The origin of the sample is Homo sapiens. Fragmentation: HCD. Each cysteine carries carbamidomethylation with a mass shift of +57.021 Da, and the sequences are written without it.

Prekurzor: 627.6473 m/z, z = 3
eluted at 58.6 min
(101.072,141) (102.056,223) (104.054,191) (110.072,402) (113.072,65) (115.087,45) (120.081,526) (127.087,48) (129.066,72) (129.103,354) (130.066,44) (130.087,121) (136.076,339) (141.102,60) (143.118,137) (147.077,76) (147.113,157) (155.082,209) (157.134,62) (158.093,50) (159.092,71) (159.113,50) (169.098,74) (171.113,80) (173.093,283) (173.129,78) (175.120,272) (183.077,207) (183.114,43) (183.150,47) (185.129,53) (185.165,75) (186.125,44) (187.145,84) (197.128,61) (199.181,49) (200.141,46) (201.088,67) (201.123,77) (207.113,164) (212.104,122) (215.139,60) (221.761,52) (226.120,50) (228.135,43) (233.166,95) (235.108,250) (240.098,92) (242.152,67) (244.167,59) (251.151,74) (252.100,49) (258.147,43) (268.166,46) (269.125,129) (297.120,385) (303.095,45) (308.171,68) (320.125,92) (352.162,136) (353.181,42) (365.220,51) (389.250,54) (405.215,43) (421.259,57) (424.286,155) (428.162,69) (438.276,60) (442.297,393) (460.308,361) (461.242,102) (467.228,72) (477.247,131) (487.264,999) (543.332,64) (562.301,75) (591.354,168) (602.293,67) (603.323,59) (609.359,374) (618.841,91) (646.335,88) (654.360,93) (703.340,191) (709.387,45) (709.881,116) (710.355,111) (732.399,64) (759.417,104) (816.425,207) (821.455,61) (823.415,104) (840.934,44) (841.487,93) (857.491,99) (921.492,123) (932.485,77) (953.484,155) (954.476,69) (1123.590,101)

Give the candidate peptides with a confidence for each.
EAGGMQALGLHLTDPSQR (confident, 99%)

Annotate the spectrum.
487.264 y4 | 110.072 immonium H | 297.120 b4-H2O | 173.093 a2 | 175.120 y1 | 102.056 a1 | 183.077 b2-H2O | 816.425 y7 | 104.054 immonium M | 703.340 y6 | 953.484 y8 | 101.072 immonium Q | 477.247 y8 2+ | 709.881 y13-NH3 2+ | 1123.590 y10 | 654.360 y12 2+ | 240.098 b3-H2O | 618.841 y11 2+ | 562.301 y10 2+ | 467.228 int(HLTD) | 428.162 b5-H2O | 308.171 int(GLH) | 242.152 int(ALG) | 201.088 b2 | 602.293 y5 | 421.259 int(LGLH) | 158.093 y1-NH3 | 709.387 y13-H2O 2+ | 840.934 y16 2+